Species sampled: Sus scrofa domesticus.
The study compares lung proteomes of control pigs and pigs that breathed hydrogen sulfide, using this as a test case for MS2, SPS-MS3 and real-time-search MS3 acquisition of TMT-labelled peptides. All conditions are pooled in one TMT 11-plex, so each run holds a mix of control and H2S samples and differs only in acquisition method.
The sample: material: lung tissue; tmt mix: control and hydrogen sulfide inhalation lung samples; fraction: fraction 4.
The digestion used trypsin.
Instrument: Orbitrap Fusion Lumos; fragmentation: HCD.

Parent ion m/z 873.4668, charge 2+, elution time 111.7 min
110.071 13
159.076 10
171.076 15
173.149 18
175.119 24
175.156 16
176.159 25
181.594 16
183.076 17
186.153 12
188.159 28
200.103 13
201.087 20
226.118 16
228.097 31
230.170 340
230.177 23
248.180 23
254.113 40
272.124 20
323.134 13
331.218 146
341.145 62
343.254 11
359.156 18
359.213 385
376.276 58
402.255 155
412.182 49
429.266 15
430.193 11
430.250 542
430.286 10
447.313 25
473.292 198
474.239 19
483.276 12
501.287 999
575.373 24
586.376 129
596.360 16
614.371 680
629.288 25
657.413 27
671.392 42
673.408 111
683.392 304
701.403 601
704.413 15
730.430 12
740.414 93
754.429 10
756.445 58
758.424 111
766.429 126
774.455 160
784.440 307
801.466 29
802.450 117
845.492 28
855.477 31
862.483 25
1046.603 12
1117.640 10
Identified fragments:
376.276	y1
447.313	y2
575.373	y3
704.413	y4
862.483	y6
1046.603	y8
1117.640	y9
201.087	b2
272.124	b3
359.156	b4
430.193	b5
629.288	b7
430.286	y2-NH3
758.424	y5-NH3
183.076	b2-H2O
254.113	b3-H2O
341.145	b4-H2O
412.182	b5-H2O
230.170	cleaved tag
Candidates:
* [Acetyl]-ASASAQAAALSAEQAK[TMT6plex] | 90%
Theoretical neutral mass: 1744.9158 Da
Precursor error: +1.8 ppm
Share of listed intensity explained: 14%
Source protein: Protein C10 (C5H12orf57, A0A4X1V0R3)
Position in protein: 2-17
Residues whose order the peaks leave open: A1-S2, Q6-A7, A9-L10, S11-A12